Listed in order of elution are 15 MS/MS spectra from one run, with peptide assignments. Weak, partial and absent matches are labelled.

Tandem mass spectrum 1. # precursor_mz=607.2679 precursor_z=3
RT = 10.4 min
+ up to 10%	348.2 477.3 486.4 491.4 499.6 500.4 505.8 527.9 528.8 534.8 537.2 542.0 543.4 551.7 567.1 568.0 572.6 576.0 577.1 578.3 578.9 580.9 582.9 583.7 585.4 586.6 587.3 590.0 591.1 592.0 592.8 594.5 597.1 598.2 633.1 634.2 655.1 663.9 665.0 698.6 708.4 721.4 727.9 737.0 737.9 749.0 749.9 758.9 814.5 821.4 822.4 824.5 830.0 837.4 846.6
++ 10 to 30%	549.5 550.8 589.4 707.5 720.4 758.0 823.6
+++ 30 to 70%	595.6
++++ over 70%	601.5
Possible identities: {"SSMTSHGSSHTSGVESGGK": 0.99}
Formula: C70H114N24O31S
Precursor mass error: +0.9 ppm
Matched intensity: 60%
Observed mass: 1818.782 Da
Order not fixed by the main ion series: G7-H10, S12-V14, S16-K19
Peaks accounted for: {"348.2": "y4", "477.3": "y5", "500.4": "b10^2", "549.5": "y17^3", "550.8": "b11^2", "595.6": "y13^2", "601.5": "prec-18^3", "663.9": "y14^2", "707.5": "y15^2", "720.4": "y8", "721.4": "y8 13C", "758.0": "y16^2", "821.4": "y9", "822.4": "y9 13C", "823.6": "y17^2"}

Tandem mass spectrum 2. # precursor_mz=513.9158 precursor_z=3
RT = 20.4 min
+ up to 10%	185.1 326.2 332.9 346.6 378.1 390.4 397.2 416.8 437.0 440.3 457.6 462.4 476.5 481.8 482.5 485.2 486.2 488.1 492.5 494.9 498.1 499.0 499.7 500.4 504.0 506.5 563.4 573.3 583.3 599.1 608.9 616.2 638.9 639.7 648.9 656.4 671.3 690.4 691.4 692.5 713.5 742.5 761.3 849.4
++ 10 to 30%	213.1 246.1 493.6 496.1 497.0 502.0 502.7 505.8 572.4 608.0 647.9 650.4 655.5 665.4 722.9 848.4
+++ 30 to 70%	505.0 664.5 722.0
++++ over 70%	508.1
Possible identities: {"PDLAGTHSAADEEVK": 0.99}
Formula: C64H102N18O26
Precursor mass error: +2.8 ppm
Matched intensity: 55%
Observed mass: 1538.726 Da
Order not fixed by the main ion series: G5-T6, A10-E12, V14-K15
Peaks accounted for: {"185.1": "a2", "213.1": "b2", "246.1": "y2", "326.2": "b3", "346.6": "b7^2", "390.4": "b8^2", "397.2": "b4", "493.6": "y9^2", "508.1": "prec-18^3", "563.4": "y11-18^2", "572.4": "y11^2", "583.3": "b12^2", "608.0": "y12^2", "638.9": "b13-18^2", "647.9": "b13^2", "655.5": "y13-18^2", "664.5": "y13^2", "690.4": "y6", "691.4": "y6 13C", "722.0": "y14^2", "848.4": "y8", "849.4": "y8 13C"}

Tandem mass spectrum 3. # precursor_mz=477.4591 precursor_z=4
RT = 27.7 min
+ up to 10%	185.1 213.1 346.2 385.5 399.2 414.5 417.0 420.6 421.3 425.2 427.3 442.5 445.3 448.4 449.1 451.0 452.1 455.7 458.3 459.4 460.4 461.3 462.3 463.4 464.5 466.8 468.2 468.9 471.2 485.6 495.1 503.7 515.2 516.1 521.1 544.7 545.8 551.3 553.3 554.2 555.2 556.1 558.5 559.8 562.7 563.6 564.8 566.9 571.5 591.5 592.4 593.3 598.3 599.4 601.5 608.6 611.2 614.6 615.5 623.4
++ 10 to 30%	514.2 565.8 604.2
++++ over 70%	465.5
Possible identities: {"PDWDSRESWGHESYR": 0.99}
Formula: C83H111N25O28
Precursor mass error: +2.2 ppm
Matched intensity: 62%
Observed mass: 1905.807 Da
Order not fixed by the main ion series: W3-D4, S5-H11, S13-R15
Peaks accounted for: {"425.2": "y3", "465.5": "y11^3", "514.2": "b4", "515.2": "b4 13C", "554.2": "y4", "555.2": "y4 13C", "565.8": "y13^3", "604.2": "y14^3"}

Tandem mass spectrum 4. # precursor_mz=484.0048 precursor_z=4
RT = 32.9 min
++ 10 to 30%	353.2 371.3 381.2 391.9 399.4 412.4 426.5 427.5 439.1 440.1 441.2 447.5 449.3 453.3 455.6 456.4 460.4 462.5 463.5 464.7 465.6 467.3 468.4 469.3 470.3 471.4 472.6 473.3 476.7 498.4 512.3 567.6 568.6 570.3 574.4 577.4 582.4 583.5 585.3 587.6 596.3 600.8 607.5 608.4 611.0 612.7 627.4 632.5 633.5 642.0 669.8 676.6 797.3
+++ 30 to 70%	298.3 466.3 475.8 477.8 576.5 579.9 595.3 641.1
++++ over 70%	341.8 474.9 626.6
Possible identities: {"PVKQEAEGLALDSPWHR": 0.99}
Formula: C86H133N25O26
Precursor mass error: +2.4 ppm
Matched intensity: 33%
Observed mass: 1931.990 Da
Order not fixed by the main ion series: P1-V2, K3-Q4, G8-A10, W15-R17
Peaks accounted for: {"298.3": "y4^2", "341.8": "y5^2", "391.9": "b7^2", "453.3": "b4", "498.4": "y3", "512.3": "b10^2", "576.5": "y10^2", "579.9": "y15^3", "582.4": "b5", "595.3": "y4", "596.3": "y4 13C", "626.6": "b12^2", "641.1": "y11^2", "676.6": "y12^2", "797.3": "y6"}

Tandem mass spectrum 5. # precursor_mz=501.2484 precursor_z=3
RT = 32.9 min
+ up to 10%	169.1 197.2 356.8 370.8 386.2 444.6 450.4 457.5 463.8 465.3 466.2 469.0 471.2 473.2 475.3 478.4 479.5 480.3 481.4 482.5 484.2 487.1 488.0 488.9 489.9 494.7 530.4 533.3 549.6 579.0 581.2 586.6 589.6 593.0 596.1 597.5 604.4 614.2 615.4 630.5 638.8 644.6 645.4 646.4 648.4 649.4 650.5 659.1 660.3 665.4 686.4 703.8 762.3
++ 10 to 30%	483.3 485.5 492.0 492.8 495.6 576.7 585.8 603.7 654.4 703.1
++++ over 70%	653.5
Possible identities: {"PVVFC[Carbamidomethyl]HNDLLC[Carbamidomethyl]K": 0.99}
Formula: C66H104N18O18S2
Precursor mass error: +1.1 ppm
Matched intensity: 38%
Observed mass: 1500.723 Da
Order not fixed by the main ion series: F4-H6, L9-K12
Peaks accounted for: {"169.1": "a2", "197.2": "b2", "485.5": "b8^2", "495.6": "prec-18^3", "533.3": "y4", "603.7": "y9^2", "648.4": "y5", "653.5": "y10^2", "703.1": "y11^2", "762.3": "y6"}

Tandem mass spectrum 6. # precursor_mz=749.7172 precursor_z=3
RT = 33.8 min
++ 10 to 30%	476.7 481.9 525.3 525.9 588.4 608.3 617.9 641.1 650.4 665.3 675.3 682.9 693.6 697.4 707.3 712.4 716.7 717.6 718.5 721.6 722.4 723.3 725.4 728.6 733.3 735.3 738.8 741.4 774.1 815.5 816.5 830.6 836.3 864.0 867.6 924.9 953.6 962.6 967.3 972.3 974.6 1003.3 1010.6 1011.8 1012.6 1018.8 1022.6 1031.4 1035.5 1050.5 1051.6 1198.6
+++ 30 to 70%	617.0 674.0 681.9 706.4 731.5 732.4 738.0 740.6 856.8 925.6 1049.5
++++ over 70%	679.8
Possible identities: {"LDAVHDITVAYPHNIPQSEK": 0.90}
Formula: C100H155N27O32
Precursor mass error: -1.5 ppm
Matched intensity: 23%
Observed mass: 2246.130 Da
Order not fixed by the main ion series: L1-D2, D6-A10, P12-H13, P16-K20
Peaks accounted for: {"588.4": "y5", "617.0": "y16^3", "674.0": "y18^3", "774.1": "b14^2", "815.5": "y7", "830.6": "b15^2", "856.8": "y15^2", "924.9": "y16^2", "974.6": "y17^2", "1035.5": "b10", "1049.5": "y9", "1050.5": "y9 13C", "1198.6": "b11"}

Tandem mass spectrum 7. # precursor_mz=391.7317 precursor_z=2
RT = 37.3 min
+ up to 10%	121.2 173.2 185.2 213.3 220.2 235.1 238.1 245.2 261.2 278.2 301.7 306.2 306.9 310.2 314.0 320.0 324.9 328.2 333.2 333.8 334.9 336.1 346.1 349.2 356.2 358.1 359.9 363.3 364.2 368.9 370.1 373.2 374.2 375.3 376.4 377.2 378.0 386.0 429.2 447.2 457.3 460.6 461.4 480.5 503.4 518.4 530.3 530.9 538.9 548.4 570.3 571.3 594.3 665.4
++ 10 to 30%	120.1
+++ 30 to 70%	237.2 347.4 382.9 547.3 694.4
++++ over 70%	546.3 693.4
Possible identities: {"VHPLVFA": 0.95}
Formula: C39H59N9O8
Precursor mass error: +0.2 ppm
Matched intensity: 78%
Observed mass: 781.449 Da
Order not fixed by the main ion series: V1-H2, P3-L4, V5-F6
Peaks accounted for: {"120.1": "immonium F", "237.2": "y2 or b2", "306.2": "a3", "336.1": "y3", "347.4": "b6^2", "382.9": "prec-18^2", "447.2": "b4", "546.3": "y5", "547.3": "y5 13C", "693.4": "b6", "694.4": "b6 13C"}

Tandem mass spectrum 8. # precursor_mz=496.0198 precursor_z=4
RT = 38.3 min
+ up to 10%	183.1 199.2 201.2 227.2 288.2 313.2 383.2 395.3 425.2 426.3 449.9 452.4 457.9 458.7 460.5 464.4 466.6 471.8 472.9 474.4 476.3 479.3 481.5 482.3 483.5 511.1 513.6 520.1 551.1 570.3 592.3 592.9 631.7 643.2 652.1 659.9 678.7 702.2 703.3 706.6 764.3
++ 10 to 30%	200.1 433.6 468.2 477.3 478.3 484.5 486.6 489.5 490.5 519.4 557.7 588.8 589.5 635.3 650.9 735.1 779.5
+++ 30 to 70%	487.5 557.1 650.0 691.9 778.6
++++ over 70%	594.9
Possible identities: {"AQLLSGLDYLHSNSVVHK": 0.99}
Formula: C88H141N25O27
Precursor mass error: +3.6 ppm
Matched intensity: 45%
Observed mass: 1980.050 Da
Order not fixed by the main ion series: A1-Q2, L7-D8, L10-V15, V16-K18
Peaks accounted for: {"200.1": "b2", "313.2": "b3", "383.2": "y3", "426.3": "b4", "481.5": "b9^2", "490.5": "y13^3", "511.1": "y9^2", "519.4": "y14^3", "557.1": "y15^3", "570.3": "b6", "592.3": "y10^2", "594.9": "y16^3", "650.0": "y11^2 or b12^2", "735.1": "y13^2", "778.6": "y14^2"}

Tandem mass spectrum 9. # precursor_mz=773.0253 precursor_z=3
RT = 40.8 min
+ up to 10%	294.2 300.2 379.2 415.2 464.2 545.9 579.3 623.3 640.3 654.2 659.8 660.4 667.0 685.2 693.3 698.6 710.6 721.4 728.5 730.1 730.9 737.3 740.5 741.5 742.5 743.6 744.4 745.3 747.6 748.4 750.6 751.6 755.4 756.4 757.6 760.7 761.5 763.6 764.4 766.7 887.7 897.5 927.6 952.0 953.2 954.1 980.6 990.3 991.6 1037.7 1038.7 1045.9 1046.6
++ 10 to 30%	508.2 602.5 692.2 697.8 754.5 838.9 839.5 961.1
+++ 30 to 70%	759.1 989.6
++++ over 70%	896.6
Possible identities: {"EPLGEDC[Carbamidomethyl]PSELREIIDEC[Carbamidomethyl]R": 0.90}
Formula: C94H153N27O37S2
Precursor mass error: +7.7 ppm
Matched intensity: 54%
Observed mass: 2316.054 Da
Order not fixed by the main ion series: E1-P2, P8-S9, L11-I14, E17-R19
Peaks accounted for: {"464.2": "y3", "508.2": "b5-18", "579.3": "y4", "602.5": "y9^2", "667.0": "y10^2", "692.2": "y5", "693.3": "y5 13C", "697.8": "y17^3", "759.1": "y12^2", "838.9": "y13^2", "896.6": "y14^2", "961.1": "y15^2", "989.6": "y16^2"}

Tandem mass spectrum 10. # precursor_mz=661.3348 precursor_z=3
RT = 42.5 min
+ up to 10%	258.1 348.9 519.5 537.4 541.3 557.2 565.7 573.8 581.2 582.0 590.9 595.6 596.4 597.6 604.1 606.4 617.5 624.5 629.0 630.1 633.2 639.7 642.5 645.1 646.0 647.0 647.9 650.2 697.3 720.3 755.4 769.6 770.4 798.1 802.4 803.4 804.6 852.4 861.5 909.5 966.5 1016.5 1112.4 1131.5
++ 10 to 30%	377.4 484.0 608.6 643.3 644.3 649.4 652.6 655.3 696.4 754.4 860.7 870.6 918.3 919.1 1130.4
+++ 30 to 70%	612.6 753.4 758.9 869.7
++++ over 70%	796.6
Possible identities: {"FPSLDIEVDGGVGPDTVHK": 0.99}
Formula: C88H136N22O30
Precursor mass error: +1.7 ppm
Matched intensity: 37%
Observed mass: 1980.983 Da
Order not fixed by the main ion series: S3-L4, D5-E7, P14-K19
Peaks accounted for: {"377.4": "y7^2", "484.0": "y10^2 or y4", "537.4": "b10^2", "541.3": "y11^2", "581.2": "y5-18", "590.9": "y12^2", "612.6": "y18^3", "696.4": "y6", "697.3": "y6 13C", "753.4": "y7", "754.4": "y7 13C", "769.6": "y15^2", "802.4": "b7", "852.4": "y8", "869.7": "y17^2", "918.3": "y18^2 or b18^2", "966.5": "y10", "1016.5": "b9", "1130.4": "b11", "1131.5": "b11 13C"}

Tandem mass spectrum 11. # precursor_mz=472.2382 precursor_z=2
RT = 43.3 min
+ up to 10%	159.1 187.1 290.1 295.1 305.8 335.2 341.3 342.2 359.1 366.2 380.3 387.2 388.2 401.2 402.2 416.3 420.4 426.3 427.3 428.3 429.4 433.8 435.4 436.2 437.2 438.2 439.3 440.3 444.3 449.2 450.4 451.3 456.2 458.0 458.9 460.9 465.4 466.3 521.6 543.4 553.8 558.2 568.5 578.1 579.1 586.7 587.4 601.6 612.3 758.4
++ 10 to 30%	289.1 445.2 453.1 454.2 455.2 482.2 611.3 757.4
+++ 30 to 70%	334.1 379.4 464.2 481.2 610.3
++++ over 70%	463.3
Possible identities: {"DAFFPPLH": 0.99}
Formula: C47H62N10O11
Precursor mass error: +2.0 ppm
Matched intensity: 44%
Observed mass: 942.462 Da
Order not fixed by the main ion series: D1-A2, P6-H8
Peaks accounted for: {"159.1": "a2", "187.1": "b2", "334.1": "b3", "366.2": "y3", "379.4": "y6^2", "453.1": "a4", "481.2": "b4", "482.2": "b4 13C", "610.3": "y5", "611.3": "y5 13C", "757.4": "y6", "758.4": "y6 13C"}

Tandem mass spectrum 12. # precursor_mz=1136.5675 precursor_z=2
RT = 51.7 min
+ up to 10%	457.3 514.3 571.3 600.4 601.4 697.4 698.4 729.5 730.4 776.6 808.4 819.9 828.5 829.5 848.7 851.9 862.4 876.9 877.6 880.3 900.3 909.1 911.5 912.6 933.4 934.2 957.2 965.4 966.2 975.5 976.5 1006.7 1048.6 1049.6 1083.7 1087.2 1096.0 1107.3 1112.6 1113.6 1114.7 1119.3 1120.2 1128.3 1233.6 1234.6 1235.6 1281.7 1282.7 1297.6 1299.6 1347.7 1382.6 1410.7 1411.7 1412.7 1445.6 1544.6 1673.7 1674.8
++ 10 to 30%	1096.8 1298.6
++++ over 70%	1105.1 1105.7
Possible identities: {"C[Pyro-carbamidomethyl]TVIGGSGFLGQHM[Oxidation]VEQLLAR": 0.40, "other": 0.60}
Observed mass: 2271.120 Da
Peaks accounted for: {"457.3": "b4", "514.3": "b5", "571.3": "b6", "600.4": "y5", "601.4": "y5 13C", "697.4": "b8-18", "729.5": "y6", "730.4": "y6 13C", "828.5": "y7", "829.5": "y7 13C", "862.4": "b9", "1112.6": "y9", "1410.7": "y12"}

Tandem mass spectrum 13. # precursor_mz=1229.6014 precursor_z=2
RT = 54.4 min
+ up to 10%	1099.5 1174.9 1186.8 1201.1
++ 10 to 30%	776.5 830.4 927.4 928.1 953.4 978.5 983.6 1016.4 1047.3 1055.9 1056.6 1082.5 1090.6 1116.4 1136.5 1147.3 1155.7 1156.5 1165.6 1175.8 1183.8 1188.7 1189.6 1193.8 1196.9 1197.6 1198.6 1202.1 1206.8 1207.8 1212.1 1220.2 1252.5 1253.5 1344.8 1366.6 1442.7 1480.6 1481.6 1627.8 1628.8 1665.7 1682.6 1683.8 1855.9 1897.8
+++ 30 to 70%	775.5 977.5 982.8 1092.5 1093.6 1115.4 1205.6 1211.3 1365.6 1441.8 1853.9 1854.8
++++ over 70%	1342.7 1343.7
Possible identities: {"WC[Carbamidomethyl]EQPEWVHIDTTPFASLLK picked at isotope +1": 0.99}
Formula: C114H165N27O32S
Matched intensity: 65%
Observed mass: 2457.188 Da (M+1 peak)
Order not fixed by the main ion series: W1-Q4, P5-E6, P14-K20
Peaks accounted for: {"775.5": "y7", "776.5": "y7 13C", "830.4": "b6", "927.4": "y16^2", "977.5": "y9", "978.5": "y9 13C", "1016.4": "b7", "1092.5": "y10", "1093.6": "y10 13C", "1115.4": "b8", "1116.4": "b8 13C", "1205.6": "y11", "1206.8": "y11 13C", "1220.2": "prec-18^2", "1252.5": "b9", "1253.5": "b9 13C", "1342.7": "y12", "1343.7": "y12 13C", "1365.6": "b10", "1366.6": "b10 13C", "1441.8": "y13", "1442.7": "y13 13C", "1480.6": "b11", "1481.6": "b11 13C", "1627.8": "y14", "1628.8": "y14 13C", "1665.7": "b13-17", "1682.6": "b13", "1683.8": "b13 13C", "1853.9": "y16", "1854.8": "y16 13C"}

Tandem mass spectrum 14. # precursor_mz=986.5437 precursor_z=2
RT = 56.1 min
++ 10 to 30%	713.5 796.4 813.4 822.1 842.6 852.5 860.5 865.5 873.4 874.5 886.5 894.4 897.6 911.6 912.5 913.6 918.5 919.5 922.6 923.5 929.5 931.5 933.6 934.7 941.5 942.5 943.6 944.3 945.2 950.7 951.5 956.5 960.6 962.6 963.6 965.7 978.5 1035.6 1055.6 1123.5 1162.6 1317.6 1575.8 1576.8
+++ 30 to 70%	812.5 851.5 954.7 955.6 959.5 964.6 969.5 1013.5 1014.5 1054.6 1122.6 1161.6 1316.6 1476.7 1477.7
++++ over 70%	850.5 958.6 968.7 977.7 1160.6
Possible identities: {"LIGIVC[Carbamidomethyl]GVFYPSSLAFTK": 0.90}
Formula: C94H146N20O24S
Precursor mass error: +9.6 ppm
Matched intensity: 46%
Observed mass: 1971.073 Da
Order not fixed by the main ion series: G3-I4, P11-K18
Peaks accounted for: {"713.5": "b7", "812.5": "b8", "813.4": "b8 13C", "850.5": "y8", "851.5": "y8 13C", "873.4": "y16^2", "931.5": "a9", "941.5": "b9-18", "977.7": "prec-18^2", "1013.5": "y9", "1014.5": "y9 13C", "1122.6": "b10", "1123.5": "b10 13C", "1160.6": "y10", "1161.6": "y10 13C", "1316.6": "y12", "1317.6": "y12 13C", "1476.7": "y13", "1477.7": "y13 13C", "1575.8": "y14", "1576.8": "y14 13C"}

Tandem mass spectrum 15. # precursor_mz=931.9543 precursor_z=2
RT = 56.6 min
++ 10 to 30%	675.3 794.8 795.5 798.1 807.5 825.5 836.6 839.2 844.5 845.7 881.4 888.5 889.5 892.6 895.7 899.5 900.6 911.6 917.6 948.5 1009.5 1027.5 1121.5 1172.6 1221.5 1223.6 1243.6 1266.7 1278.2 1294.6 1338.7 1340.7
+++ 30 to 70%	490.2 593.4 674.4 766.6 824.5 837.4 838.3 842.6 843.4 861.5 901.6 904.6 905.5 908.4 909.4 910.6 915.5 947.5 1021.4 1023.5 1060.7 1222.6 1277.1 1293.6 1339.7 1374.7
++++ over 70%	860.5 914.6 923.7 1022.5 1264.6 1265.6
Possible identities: {"EEAQLATVLAYALSSHC[Carbamidomethyl]": 0.90}
Formula: C80H127N21O28S
Precursor mass error: +3.2 ppm
Matched intensity: 15%
Observed mass: 1861.894 Da
Order not fixed by the main ion series: E1-A6, T7-V8, A12-L13, S14-C17
Peaks accounted for: {"490.2": "y4", "674.4": "y6", "837.4": "y7", "842.6": "b8", "908.4": "y8", "1009.5": "b10-17", "1021.4": "y9", "1172.6": "b11-17", "1221.5": "y11", "1243.6": "b12-17"}

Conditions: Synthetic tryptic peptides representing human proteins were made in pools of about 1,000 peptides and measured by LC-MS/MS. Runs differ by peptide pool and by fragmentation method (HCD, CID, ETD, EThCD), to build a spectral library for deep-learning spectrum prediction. Recorded for this sample: run type: standard; material: synthetic tryptic peptide pool. Instrument = Orbitrap Fusion ETD; fragmentation = CID. Fragment tolerance: 0.5 m/z. The sample consists of synthetic peptides.